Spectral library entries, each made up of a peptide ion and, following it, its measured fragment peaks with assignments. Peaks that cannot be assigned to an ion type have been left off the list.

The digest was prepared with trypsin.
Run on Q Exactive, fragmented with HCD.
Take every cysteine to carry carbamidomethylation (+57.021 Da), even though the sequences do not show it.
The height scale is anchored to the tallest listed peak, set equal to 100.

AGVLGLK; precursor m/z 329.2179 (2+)
- 72.0815 16 = immonium V
- 84.0814 10 = immonium K-NH3
- 86.0970 100 = immonium L/I
- 101.0714 3 = a2
- 129.0658 3 = b2
- 129.1023 17 = y1-H2O
- 130.0863 9 = y1-NH3
- 147.1126 19 = y1
- 200.1391 5 = a3
- 228.1340 21 = b3
- 242.1856 3 = y2-H2O
- 260.1965 16 = y2
- 313.2234 3 = a4
- 341.2192 3 = b4
- 430.3032 7 = y4
Est. probability: 95%

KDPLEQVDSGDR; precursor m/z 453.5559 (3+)
- 101.0713 26 = immonium Q
- 102.0553 24 = immonium E
- 112.0873 8 = immonium R-NH3
- 158.0922 13 = y1-NH3
- 175.1187 50 = y1
- 226.1182 10 = b2-H2O
- 244.1287 22 = b2
- 292.1576 5 = b5++
- 340.1857 11 = int. PLE
- 341.1820 9 = b3
- 347.1660 18 = y3
- 379.6739 6 = y7-H2O++
- 434.1990 65 = y4
- 468.2466 7 = int. PLEQ
- 531.2118 12 = y5-H2O
- 549.2249 100 = y5
- 583.3093 31 = b5
- 648.2927 32 = y6
- 694.3442 10 = b6-NH3
- 711.3669 30 = b6
- 759.3243 6 = y7-NH3
- 776.3548 5 = y7
Est. probability: 99%

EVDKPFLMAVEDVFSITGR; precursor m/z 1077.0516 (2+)
- 175.1190 8 = y1
- 201.1231 13 = a2
- 211.1078 5 = b2-H2O
- 229.1177 6 = b2
- 232.1397 3 = y2
- 244.1289 47 = int. DK
- 300.1561 3 = int. AVE
- 326.1347 10 = b3-H2O
- 333.1871 8 = y3
- 344.1442 6 = b3
- 358.2126 5 = int. PFL
- 446.2736 3 = y4
- 454.2280 6 = b4-H2O
- 472.2407 8 = b4
- 489.2515 3 = int. PFLM
- 533.3054 8 = y5
- 569.2927 4 = b5
- 680.3728 8 = y6
- 698.3497 5 = b6-H2O
- 716.3613 5 = b6
- 779.4434 15 = y7
- 811.4382 6 = b7-H2O
- 829.4464 9 = b7
- 841.4389 10 = y15++
- 845.4119 3 = b15-H2O++
- 894.4706 9 = y8
- 905.4824 17 = y16++
- 942.4758 4 = b8-H2O
- 960.4833 9 = b8
- 962.9940 9 = y17++
- 1013.5208 4 = b9-H2O
- 1023.5094 19 = y9
- 1031.5239 7 = b9
- 1068.0466 48 = prec-H2O++
- 1122.5769 19 = y10
- 1130.6022 5 = b10
- 1193.6140 33 = y11
- 1259.6259 3 = b11
- 1324.6556 34 = y12
- 1356.6527 3 = b12-H2O
- 1374.6626 5 = b12
- 1437.7368 15 = y13
- 1584.8005 9 = y14
- 1681.8623 100 = y15
Est. probability: 99%

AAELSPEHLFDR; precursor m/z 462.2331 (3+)
- 102.0552 42 = immonium E
- 110.0715 10 = immonium H
- 115.0867 81 = a2
- 120.0809 40 = immonium F
- 143.0813 64 = b2
- 158.0924 4 = y1-NH3
- 175.1186 50 = y1
- 219.1123 13 = y3++
- 244.1302 4 = a3
- 272.1228 14 = b3
- 280.1651 19 = int. LSP-H2O
- 290.1443 4 = y2
- 298.1752 32 = int. LSP
- 314.1709 4 = int. AEL
- 344.1818 29 = y5++
- 399.6971 6 = y6-H2O++
- 408.7032 7 = y6++
- 437.2143 24 = y3
- 448.2224 5 = y7-H2O++
- 457.2284 100 = y7++
- 500.7452 71 = y8++
- 548.2812 6 = b10++
- 550.2971 24 = y4
- 557.2849 15 = y9++
- 612.8024 24 = y10-H2O++
- 621.8084 14 = y10++
- 657.3275 6 = y11++
- 687.3564 29 = y5
- 816.3994 9 = y6
- 913.4509 38 = y7
- 1000.4841 15 = y8
Est. probability: 99%

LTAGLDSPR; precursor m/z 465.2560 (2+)
- 70.0659 10 = immonium P
- 74.0607 5 = immonium T
- 86.0970 100 = immonium L/I
- 88.0398 1 = immonium D
- 145.0971 1 = int. TA-CO
- 155.0820 1 = int. TA-H2O
- 173.0912 3 = int. TA
- 175.1191 9 = y1
- 187.1440 12 = a2
- 197.1278 12 = b2-H2O
- 215.1389 12 = b2
- 242.1503 1 = int. AGL
- 268.1647 3 = b3-H2O
- 343.2024 1 = b4
- 359.2029 5 = y3
- 474.2309 6 = y4
- 587.3178 1 = y5
- 644.3342 13 = y6
- 715.3727 21 = y7
- 816.4151 5 = y8
Est. probability: 99%

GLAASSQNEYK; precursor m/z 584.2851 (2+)
- 84.0814 3 = immonium K-NH3
- 86.0970 24 = immonium L/I
- 87.0559 2 = immonium N
- 115.0868 16 = int. AA-CO
- 129.1027 15 = y1-H2O
- 130.0860 3 = y1-NH3
- 136.0755 7 = immonium Y
- 143.0815 26 = int. AA
- 143.1178 100 = a2
- 147.1125 13 = y1
- 159.0757 3 = int. AS
- 171.1125 91 = b2
- 226.0826 2 = int. NE-H2O
- 230.1136 3 = int. AAS
- 242.1495 68 = b3
- 243.1086 2 = int. QN
- 244.0918 2 = int. NE
- 285.1911 8 = a4
- 310.1754 11 = y2
- 313.1857 7 = b4
- 372.1525 2 = int. QNE
- 419.1899 7 = y7-H2O++
- 421.2087 2 = y3-H2O
- 428.1917 6 = y7++
- 439.2209 3 = y3
- 490.2235 9 = y9-H2O++
- 535.2460 2 = y4-H2O
- 553.2578 15 = y4
- 575.2764 10 = prec-H2O++
- 664.2928 3 = y5-NH3
- 681.3202 8 = y5
- 751.3242 2 = y6-NH3
- 768.3509 28 = y6
- 837.3760 3 = y7-H2O
- 838.3596 2 = y7-NH3
- 855.3831 71 = y7
- 926.4210 45 = y8
- 979.4388 3 = y9-H2O
- 997.4578 47 = y9
Est. probability: 99%